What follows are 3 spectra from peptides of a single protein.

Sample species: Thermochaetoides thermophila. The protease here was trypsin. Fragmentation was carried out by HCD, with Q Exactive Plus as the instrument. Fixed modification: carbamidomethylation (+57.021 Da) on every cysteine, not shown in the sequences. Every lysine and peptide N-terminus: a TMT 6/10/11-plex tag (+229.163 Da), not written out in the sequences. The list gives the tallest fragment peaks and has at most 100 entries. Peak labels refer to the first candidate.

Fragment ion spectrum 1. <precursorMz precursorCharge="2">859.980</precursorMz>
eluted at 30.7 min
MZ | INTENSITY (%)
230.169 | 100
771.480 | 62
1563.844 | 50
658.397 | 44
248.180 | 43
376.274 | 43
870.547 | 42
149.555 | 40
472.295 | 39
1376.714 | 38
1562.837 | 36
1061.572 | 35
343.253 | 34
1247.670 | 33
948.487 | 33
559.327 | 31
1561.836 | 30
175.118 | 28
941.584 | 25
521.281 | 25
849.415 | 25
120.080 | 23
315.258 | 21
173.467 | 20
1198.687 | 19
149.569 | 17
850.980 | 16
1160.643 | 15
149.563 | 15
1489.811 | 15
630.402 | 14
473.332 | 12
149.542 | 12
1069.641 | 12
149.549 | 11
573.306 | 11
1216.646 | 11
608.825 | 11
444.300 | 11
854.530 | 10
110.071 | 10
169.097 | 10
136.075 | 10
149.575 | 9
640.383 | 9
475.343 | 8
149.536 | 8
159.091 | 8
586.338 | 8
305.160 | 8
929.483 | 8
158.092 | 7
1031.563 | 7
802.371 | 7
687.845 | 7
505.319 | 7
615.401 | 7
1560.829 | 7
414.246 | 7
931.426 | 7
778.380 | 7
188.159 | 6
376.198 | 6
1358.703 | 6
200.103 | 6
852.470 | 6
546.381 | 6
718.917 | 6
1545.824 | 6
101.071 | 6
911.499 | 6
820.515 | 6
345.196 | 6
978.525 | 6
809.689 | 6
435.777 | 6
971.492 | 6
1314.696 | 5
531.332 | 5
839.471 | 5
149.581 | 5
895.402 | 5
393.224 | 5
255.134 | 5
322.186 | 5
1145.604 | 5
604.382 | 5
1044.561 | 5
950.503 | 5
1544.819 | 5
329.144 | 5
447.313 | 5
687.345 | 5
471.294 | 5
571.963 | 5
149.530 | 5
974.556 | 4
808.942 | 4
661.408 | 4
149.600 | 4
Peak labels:
- 175.118: y1 +R
- 322.186: y2 +F
- 393.224: y3 +A
- 521.281: y4 +Q
- 778.380: y6 +QE
- 849.415: y7 +A
- 948.487: y8 +V
- 1061.572: y9 +I
- 1160.643: y10 +V
- 1247.670: y11 +S
- 1376.714: y12 +E
- 343.253: b1 +L
- 472.295: b2 +E
- 559.327: b3 +S
- 658.397: b4 +V
- 771.480: b5 +I
- 870.547: b6 +V
- 941.584: b7 +A
- 1069.641: b8 +Q
- 1198.687: b9 +E
- 158.092: y1-NH3
- 305.160: y2-NH3
- 376.198: y3-NH3
- 1358.703: y12-H2O
- 640.383: b4-H2O
- 315.258: a1
- 444.300: a2
- 531.332: a3
- 630.402: a4
- 850.980: precursor-H2O²⁺
- 200.103: internal-AQ
- 329.144: internal-AQE
- 101.071: immonium Q
- 120.080: immonium F
- 230.169: tag ion
Shortlist:
1. LESVIVAQEQAFR | 99%

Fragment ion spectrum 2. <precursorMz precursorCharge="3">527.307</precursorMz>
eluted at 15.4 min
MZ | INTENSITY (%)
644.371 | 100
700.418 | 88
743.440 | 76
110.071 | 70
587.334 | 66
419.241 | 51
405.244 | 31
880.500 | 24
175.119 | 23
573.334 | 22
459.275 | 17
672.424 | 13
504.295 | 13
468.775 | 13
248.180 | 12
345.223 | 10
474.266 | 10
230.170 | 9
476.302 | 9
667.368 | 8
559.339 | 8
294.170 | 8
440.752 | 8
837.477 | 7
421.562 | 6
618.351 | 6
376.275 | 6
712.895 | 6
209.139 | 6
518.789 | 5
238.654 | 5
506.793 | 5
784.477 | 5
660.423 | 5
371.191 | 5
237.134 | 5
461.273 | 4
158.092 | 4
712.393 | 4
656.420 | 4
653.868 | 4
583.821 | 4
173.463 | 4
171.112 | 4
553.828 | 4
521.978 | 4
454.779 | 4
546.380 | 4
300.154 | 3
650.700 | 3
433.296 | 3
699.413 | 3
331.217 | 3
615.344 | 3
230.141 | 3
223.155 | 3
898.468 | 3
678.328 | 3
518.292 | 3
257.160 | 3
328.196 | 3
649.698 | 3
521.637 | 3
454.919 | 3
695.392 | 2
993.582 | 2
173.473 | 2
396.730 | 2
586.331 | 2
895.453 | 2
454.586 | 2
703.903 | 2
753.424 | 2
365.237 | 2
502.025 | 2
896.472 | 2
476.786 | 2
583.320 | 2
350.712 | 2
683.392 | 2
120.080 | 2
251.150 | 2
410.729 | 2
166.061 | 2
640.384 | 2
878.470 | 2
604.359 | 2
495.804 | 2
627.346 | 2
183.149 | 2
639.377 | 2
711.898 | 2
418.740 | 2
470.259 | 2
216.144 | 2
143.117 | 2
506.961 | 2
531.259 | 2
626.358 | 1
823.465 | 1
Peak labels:
- 175.119: y1 +R
- 345.223: y3 +AV
- 474.266: y4 +E
- 573.334: y5 +V
- 644.371: y6 +A
- 743.440: y7 +V
- 880.500: y8 +H
- 440.752: y8²⁺
- 993.582: y9 +L
- 331.217: b1 +T
- 459.275: b2 +Q
- 587.334: b3 +Q
- 700.418: b4 +L
- 837.477: b5 +H
- 419.241: b5²⁺
- 468.775: b6²⁺ +V
- 504.295: b7²⁺ +A
- 553.828: b8²⁺ +V
- 618.351: b9²⁺ +E
- 653.868: b10²⁺ +A
- 158.092: y1-NH3
- 257.160: y2-NH3
- 328.196: y3-NH3
- 626.358: y6-H2O
- 627.346: y6-NH3
- 683.392: b4-NH3
- 410.729: b5-NH3²⁺
- 559.339: a3
- 672.424: a4
- 521.637: precursor-NH3³⁺
- 143.117: internal-VA-CO
- 171.112: internal-VA
- 209.139: internal-HV-CO
- 223.155: internal-LH-CO
- 237.134: internal-HV
- 251.150: internal-LH
- 300.154: internal-AVE
- 371.191: internal-AVEA
- 110.071: immonium H
- 230.170: tag ion
Shortlist:
1. TQQLHVAVEAVR | 99%

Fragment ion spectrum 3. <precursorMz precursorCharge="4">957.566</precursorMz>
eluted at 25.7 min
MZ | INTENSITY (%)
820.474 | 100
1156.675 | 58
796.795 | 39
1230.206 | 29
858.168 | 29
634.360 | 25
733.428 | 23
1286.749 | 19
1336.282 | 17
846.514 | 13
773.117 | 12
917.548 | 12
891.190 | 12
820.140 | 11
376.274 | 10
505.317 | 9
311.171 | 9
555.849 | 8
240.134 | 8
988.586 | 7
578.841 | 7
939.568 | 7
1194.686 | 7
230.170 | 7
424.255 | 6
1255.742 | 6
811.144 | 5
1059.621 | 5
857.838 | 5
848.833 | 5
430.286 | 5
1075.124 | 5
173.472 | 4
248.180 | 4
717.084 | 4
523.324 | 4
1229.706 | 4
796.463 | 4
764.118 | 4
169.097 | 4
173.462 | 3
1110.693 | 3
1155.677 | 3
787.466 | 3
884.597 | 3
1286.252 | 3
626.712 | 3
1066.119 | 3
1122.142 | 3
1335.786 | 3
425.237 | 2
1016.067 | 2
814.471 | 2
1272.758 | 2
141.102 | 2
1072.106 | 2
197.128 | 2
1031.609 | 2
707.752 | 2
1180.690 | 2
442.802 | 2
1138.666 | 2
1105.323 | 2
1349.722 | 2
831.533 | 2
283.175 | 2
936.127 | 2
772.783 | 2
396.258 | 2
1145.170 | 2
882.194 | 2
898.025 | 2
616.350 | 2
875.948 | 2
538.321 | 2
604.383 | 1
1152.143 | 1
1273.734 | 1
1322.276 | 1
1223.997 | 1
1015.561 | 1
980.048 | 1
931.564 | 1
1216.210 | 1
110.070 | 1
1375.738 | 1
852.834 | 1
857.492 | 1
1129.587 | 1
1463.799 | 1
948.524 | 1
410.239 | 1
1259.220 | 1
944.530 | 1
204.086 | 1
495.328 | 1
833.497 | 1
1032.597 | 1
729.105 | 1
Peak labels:
- 376.274: y1 +K
- 505.317: y2 +E
- 634.360: y3 +E
- 733.428: y4 +V
- 846.514: y5 +L
- 917.548: y6 +A
- 988.586: y7 +A
- 1059.621: y8 +A
- 1156.675: y9 +P
- 578.841: y9²⁺
- 1255.742: y10 +V
- 430.286: b2 +TV
- 884.597: b4 +PK
- 442.802: b4²⁺
- 1110.693: b6 +PE
- 555.849: b6²⁺
- 831.533: b9²⁺ +PPK
- 939.568: b11²⁺ +SE
- 626.712: b11³⁺
- 1031.609: b13²⁺ +PS
- 1075.124: b14²⁺ +S
- 717.084: b14³⁺
- 773.117: b16³⁺ +PA
- 1194.686: b17²⁺ +A
- 796.795: b17³⁺
- 1230.206: b18²⁺ +A
- 820.474: b18³⁺
- 1286.749: b19²⁺ +I
- 858.168: b19³⁺
- 1336.282: b20²⁺ +V
- 891.190: b20³⁺
- 616.350: y3-H2O
- 1138.666: y9-H2O
- 1463.799: y25-NH3²⁺
- 1066.119: b14-H2O²⁺
- 141.102: internal-PA-CO
- 169.097: internal-PA
- 197.128: internal-VP
- 240.134: internal-PAA
- 311.171: internal-PAAA
- 424.255: internal-PAAAI
- 523.324: internal-PAAAIV
- 230.170: tag ion
Shortlist:
1. TVPKPEPPKSEPSSPAAAIVPAAALVEEK | 99%

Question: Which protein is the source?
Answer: MICOS complex subunit MIC60 (CTHT_0073820, G0SHY5, Chaetomium thermophilum).

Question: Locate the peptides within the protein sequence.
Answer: TVPKPEPPKSEPSSPAAAIVPAAALVEEK (258-286), LESVIVAQEQAFR (401-413), TQQLHVAVEAVR (507-518).

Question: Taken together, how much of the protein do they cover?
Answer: 8% coverage, from 54 of 693 residues.